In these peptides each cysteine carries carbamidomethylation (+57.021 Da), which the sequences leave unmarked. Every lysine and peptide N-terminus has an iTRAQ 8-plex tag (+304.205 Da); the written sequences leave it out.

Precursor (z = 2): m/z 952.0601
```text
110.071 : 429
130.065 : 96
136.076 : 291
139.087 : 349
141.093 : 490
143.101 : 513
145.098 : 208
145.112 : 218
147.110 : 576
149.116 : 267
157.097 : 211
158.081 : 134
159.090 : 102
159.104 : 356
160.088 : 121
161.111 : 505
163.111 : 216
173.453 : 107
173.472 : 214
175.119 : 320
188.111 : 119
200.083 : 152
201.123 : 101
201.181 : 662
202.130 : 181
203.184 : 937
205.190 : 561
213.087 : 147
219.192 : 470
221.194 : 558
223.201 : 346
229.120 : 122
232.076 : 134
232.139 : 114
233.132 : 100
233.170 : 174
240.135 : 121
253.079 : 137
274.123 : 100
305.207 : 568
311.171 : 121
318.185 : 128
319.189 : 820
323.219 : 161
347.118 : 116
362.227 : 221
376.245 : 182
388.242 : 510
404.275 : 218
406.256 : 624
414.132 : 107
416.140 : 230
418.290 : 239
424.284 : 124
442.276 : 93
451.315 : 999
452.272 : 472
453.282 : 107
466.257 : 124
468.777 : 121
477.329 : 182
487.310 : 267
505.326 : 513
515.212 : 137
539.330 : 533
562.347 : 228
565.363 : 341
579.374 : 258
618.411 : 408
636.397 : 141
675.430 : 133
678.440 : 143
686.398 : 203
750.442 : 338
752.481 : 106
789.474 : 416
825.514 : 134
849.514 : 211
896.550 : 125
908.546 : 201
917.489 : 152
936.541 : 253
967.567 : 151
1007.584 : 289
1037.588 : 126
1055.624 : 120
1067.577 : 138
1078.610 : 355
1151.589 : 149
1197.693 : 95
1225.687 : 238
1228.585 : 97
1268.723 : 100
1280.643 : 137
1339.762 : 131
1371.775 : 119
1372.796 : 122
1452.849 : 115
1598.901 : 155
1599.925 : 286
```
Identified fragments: 406.256 is b1, 451.315 is y1, 477.329 is a2, 487.310 is b2-H2O, 505.326 is b2, 562.347 is y2-NH3, 579.374 is y2, 618.411 is b3, 675.430 is b4, 678.440 is y3, 789.474 is b5, 825.514 is y4, 896.550 is y5, 908.546 is a6, 936.541 is b6, 1007.584 is b7, 1078.610 is b8, 1197.693 is a9, 1225.687 is b9
Rank 1: TVLGNFAAFVQK
Confidence: 99%
Chemical formula: C75[13C]14H143N21[15N]2O22
Theoretical neutral mass: 1902.1188 Da
Precursor mass error: -6.9 ppm
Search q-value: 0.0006
Measured neutral mass: 1902.106 Da

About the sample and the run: The sample was sourced from Sus scrofa domesticus. Sample details: run type: fraction series; strain: Duroc x Landrace x Large White crossbred; material: longissimus dorsi skeletal muscle; multiplexed diets: control (1.31% lysine), lysine deficiency (0.83% lysine), lysine rescue, pooled reference; fraction: 14. Digestion protease: trypsin. The instrument in this experiment was Orbitrap Fusion; ions were fragmented by HCD.